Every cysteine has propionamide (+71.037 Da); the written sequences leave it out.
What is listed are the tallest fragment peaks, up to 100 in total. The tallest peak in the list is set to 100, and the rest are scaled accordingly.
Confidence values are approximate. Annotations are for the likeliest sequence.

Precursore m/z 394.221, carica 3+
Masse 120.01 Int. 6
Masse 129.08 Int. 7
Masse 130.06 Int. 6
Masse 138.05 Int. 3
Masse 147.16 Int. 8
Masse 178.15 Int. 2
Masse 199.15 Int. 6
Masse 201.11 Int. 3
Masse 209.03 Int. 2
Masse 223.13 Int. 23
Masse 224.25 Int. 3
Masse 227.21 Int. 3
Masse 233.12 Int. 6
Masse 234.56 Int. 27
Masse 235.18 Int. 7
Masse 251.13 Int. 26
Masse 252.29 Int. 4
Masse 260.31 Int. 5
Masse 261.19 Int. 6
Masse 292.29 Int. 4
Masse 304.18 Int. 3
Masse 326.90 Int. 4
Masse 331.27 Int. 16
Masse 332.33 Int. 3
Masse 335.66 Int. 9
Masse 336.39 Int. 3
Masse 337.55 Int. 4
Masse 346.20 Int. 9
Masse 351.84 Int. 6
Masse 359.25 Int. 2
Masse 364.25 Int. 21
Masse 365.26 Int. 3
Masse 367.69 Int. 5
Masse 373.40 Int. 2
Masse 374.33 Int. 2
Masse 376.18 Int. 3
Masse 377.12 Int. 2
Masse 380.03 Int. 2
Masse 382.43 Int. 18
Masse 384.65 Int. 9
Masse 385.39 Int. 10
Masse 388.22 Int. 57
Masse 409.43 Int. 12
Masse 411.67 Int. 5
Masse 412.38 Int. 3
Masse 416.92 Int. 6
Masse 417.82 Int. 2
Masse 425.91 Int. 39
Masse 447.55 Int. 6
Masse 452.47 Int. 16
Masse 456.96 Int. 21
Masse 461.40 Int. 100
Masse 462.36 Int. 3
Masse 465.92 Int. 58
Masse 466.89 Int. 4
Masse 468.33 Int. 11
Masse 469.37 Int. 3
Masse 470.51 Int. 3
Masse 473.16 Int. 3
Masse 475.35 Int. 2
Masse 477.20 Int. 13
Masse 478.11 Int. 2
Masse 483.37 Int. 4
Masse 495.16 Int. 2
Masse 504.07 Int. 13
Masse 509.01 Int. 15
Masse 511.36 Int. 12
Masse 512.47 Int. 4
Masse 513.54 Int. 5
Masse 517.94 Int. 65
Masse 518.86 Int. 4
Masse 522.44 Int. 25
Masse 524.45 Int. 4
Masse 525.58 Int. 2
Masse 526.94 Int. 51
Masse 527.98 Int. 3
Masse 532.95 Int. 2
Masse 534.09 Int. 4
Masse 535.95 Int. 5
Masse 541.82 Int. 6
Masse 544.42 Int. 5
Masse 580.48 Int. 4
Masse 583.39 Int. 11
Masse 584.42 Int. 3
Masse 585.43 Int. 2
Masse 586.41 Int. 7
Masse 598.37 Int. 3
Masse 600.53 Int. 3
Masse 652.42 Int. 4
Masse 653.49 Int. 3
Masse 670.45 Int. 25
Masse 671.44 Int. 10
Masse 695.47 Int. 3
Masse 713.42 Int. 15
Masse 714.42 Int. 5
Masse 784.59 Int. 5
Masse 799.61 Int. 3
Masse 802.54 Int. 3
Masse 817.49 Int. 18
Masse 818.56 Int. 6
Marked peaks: 147.16 -> y1+ +K | 260.31 -> y2+ +L | 331.27 -> y3+ +A | 468.33 -> y4+ +H | 583.39 -> y5+ +D | 670.45 -> y6+ +S | 335.66 -> y6++ | 817.49 -> y7+ +F | 409.43 -> y7++ | 465.92 -> y8++ +I | 522.44 -> y9++ +I | 251.13 -> b2+ +HI | 364.25 -> b3+ +I | 511.36 -> b4+ +F | 598.37 -> b5+ +S | 713.42 -> b6+ +D | 425.91 -> b7++ +H | 461.40 -> b8++ +A | 517.94 -> b9++ +L | 456.96 -> y8-H2O++ | 452.47 -> b8-H2O++ | 509.01 -> b9-H2O++ | 223.13 -> a2+ | 388.22 -> precursor-H2O+++ | 365.26 -> b3+ isotope | 469.37 -> y4+ isotope | 512.47 -> b4+ isotope | 584.42 -> y5+ isotope | 671.44 -> y6+ isotope | 714.42 -> b6+ isotope | 818.56 -> y7+ isotope
Possible identities:
- HIIFSDHALK [0.99]
Modifications: none; Formula: C55H85N15O14; Calculated mass: 1179.6400 Da; Matched intensity: 63%; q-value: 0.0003; Residues the ladder does not order: none

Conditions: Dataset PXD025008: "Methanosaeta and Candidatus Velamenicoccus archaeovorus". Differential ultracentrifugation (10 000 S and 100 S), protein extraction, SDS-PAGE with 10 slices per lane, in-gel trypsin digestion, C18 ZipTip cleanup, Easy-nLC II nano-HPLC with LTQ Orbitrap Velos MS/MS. Sample conditions: run type: fraction series; organism: Methanosaeta and Candidatus Velamenicoccus archaeovorus (enrichment culture); material: cells; medium: methanogenic medium with limonene as carbon source; extract: 10 000 S pellet (10kS cells); fraction: gel slice 10. Digest: trypsin. For these measurements the instrument was LTQ Orbitrap Velos and fragmentation was done by CID. Fragment tolerance: 0.5 m/z.